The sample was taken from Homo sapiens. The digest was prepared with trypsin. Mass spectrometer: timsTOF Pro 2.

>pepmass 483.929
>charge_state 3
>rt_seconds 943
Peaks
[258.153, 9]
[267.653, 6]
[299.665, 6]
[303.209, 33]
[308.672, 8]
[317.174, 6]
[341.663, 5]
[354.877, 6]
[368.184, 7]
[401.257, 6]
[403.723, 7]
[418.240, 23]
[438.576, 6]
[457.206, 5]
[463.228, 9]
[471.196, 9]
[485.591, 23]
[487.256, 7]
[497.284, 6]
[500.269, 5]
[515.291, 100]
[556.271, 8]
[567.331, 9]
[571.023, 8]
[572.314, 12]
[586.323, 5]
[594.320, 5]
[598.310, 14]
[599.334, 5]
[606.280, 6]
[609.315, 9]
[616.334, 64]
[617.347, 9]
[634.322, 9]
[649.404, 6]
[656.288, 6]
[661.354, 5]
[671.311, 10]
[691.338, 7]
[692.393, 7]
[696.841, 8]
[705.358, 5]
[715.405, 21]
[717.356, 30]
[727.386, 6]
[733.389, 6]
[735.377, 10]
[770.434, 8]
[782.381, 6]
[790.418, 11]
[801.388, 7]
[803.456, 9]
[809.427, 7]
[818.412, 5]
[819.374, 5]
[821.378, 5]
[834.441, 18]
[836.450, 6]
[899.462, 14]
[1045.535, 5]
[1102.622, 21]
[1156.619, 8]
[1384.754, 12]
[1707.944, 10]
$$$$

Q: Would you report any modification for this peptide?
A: Yes: oxidation on M1.

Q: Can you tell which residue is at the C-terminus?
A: R (arginine).

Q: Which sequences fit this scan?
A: M(ox)SLKGTTVTPDKR, confident

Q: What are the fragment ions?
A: 258.15 is y4^2+ | 299.67 is y5-H2O^2+ | 303.21 is y2 | 308.67 is y5^2+ | 368.18 is b7^2+ | 418.24 is y3 | 497.28 is y4-H2O | 515.29 is y4 | 616.33 is y5 | 634.32 is b6 | 715.41 is y6 | 717.36 is b7-H2O | 735.38 is b7 | 770.43 is b8-CH4SO | 834.44 is b8 | 1102.62 is y10